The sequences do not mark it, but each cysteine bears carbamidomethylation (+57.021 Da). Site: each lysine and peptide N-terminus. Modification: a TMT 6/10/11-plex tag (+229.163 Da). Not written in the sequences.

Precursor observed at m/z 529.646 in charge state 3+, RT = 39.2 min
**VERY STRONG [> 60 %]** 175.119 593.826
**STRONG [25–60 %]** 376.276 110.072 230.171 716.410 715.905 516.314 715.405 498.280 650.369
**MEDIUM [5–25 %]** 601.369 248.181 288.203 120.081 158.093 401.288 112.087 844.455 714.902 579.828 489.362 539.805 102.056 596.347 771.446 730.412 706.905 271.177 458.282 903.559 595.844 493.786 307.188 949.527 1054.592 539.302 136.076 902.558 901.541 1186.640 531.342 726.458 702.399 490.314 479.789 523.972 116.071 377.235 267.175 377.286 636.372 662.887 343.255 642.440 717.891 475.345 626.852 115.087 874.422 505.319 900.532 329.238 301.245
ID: FRPLNEAEILR
Confidence: very strong, 99%
Other possibilities: none
Formula: C69[13C]4H120N19[15N]O19
Calculated monoisotopic mass: 1585.9143 Da
Matched intensity: 48%
Bond coverage: 8 of 10
From protein: Kinesin heavy chain isoform 5C (Kif5c, P56536)
Order taken from the database: P3-L4, A7-E8
Annotation:
- 175.12: y1
- 593.83: b8 2+
- 230.17: intact tag
- 516.31: b2-NH3
- 650.37: b9 2+
- 601.37: y5
- 288.20: y2
- 120.08: immonium F
- 158.09: y1-NH3
- 401.29: y3
- 112.09: immonium R-NH3
- 844.46: y7
- 102.06: immonium E
- 730.41: y6
- 706.91: b10 2+
- 271.18: y2-NH3
- 493.79: b6 2+
- 307.19: b3-NH3 2+
- 1054.59: y9
- 1186.64: b8
- 726.46: b4-NH3
- 523.97: precursor-NH3 3+
- 377.24: b1
- 267.18: b2 2+

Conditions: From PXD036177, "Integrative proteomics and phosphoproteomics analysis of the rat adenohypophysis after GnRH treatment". Source species: Rattus norvegicus. Experimental condition: material: adenohypophysis; multiplexed conditions: negative control and GnRH (gonadorelin) treated. Cleavage enzyme: trypsin. Spectra from Q Exactive HF, fragmentation method HCD.